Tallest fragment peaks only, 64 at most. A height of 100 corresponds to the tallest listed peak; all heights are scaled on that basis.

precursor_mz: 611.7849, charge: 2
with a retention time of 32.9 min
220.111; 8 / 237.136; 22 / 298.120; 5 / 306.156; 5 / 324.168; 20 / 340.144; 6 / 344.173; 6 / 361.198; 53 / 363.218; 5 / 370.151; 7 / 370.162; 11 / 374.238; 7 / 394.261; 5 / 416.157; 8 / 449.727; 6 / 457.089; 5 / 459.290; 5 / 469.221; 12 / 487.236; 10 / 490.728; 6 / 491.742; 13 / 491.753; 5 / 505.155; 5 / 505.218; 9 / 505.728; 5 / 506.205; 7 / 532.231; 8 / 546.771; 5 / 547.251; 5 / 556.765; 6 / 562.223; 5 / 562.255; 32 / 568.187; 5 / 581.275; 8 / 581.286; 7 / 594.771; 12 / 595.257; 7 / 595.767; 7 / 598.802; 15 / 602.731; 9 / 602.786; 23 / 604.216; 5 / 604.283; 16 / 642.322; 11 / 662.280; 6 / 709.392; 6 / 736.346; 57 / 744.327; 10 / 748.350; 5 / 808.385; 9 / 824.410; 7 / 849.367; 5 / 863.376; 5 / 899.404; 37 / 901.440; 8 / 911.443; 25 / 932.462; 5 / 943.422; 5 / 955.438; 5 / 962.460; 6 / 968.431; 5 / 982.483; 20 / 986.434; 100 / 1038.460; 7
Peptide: VHSYPYDWR - 0.99
Modified residues: none
Calculated mass: 1221.5567 Da
Mass error: -1.2 ppm
Matched intensity: 49%
Backbone bonds with an ion: 5 of 8
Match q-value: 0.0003
Neutral mass: 1221.555 Da
Marked peaks: 237.136 -> b2 | 306.156 -> b3-H2O | 324.168 -> b3 | 344.173 -> y2-NH3 | 361.198 -> y2 | 469.221 -> b4-H2O | 487.236 -> b4 | 562.255 -> y8 2+ | 602.786 -> p-H2O 2+ | 736.346 -> y5 | 899.404 -> y6 | 968.431 -> y7-H2O | 986.434 -> y7

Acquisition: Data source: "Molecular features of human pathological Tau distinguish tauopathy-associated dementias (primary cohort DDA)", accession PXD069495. Species sampled: Homo sapiens. Sample details: material: cerebral cortex; clinical group: chronic traumatic encephalopathy; extract: sarkosyl-insoluble fraction. Enzyme used for proteolysis: trypsin. Acquired on timsTOF Pro.